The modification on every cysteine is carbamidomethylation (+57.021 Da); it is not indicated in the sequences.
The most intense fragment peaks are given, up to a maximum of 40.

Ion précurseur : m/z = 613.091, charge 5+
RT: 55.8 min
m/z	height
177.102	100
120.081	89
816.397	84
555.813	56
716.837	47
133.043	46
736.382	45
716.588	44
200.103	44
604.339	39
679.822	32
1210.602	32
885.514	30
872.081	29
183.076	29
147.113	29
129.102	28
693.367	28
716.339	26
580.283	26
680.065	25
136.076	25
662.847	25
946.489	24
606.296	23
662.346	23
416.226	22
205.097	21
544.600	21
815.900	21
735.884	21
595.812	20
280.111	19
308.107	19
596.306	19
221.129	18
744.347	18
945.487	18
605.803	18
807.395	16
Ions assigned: y4 (416.226), y21^3+ (872.081), b2 (200.103), b2-NH3 (183.076), imm F (120.081), imm C(cam) (133.043)
Top candidate: AQFTAQVHHFMELCWDKCVEKPGSR, probability 0.60 or anything else, probability 0.40
Observed mass: 3060.419 Da

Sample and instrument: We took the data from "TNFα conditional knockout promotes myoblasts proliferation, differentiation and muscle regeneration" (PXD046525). Species of origin: Mus musculus. The study asks how loss of TNFα in muscle affects myoblast differentiation and which proteins in the TNFα pathway change. Primary myoblasts from floxed control and TNFα conditional knockout mice were differentiated for 2 days, and their nuclear and cytoplasmic proteins were profiled separately. Conditions of this sample: material: primary myoblasts; genotype: floxed control (Tnf flox); time: 2 days differentiation; extract: nuclear protein fraction. Protease used: trypsin. Fragment spectra were generated by HCD and measured on Orbitrap Exploris 480.